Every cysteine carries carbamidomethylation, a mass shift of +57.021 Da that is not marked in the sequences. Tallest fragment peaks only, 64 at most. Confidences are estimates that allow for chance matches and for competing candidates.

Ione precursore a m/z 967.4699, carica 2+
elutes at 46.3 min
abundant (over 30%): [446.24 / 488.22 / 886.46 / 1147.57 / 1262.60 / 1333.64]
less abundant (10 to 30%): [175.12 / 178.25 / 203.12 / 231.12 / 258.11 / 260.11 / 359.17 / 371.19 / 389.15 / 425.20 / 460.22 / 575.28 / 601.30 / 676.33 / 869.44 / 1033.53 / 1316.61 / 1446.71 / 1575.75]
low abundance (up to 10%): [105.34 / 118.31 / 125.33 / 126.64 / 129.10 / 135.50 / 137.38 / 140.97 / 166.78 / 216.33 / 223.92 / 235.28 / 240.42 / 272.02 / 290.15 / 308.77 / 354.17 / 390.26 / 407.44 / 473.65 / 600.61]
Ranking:
  VMQEIADNFPITEGVDR (confident)
PTMs: none
Chemical formula: C83H132N22O29S
Calculated mass: 1932.9251 Da
Share of listed intensity explained: 79%
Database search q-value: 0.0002
Order taken from the database: V1-M2, P10-I11, G14-V15
Fragment matches:
m/z 175.12: y1
m/z 290.15: y2
m/z 446.24: y4
m/z 575.28: y5
m/z 676.33: y6
m/z 886.46: y8
m/z 1033.53: y9
m/z 1147.57: y10
m/z 1262.60: y11
m/z 1333.64: y12
m/z 1446.71: y13
m/z 1575.75: y14
m/z 231.12: b2
m/z 359.17: b3
m/z 488.22: b4
m/z 601.30: b5
m/z 869.44: y8-NH3
m/z 1316.61: y12-NH3
m/z 203.12: a2
m/z 460.22: a4
m/z 258.11: internal-QE
m/z 260.11: internal-MQ
m/z 371.19: internal-QEI
m/z 389.15: internal-MQE

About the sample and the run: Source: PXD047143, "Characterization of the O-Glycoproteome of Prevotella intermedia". Organism(s): Prevotella intermedia ATCC 25611 = DSM 20706. Recorded for this sample: strain: ATCC 25611. The proteins underwent trypsin digestion. Analysis was carried out on Orbitrap Fusion Lumos.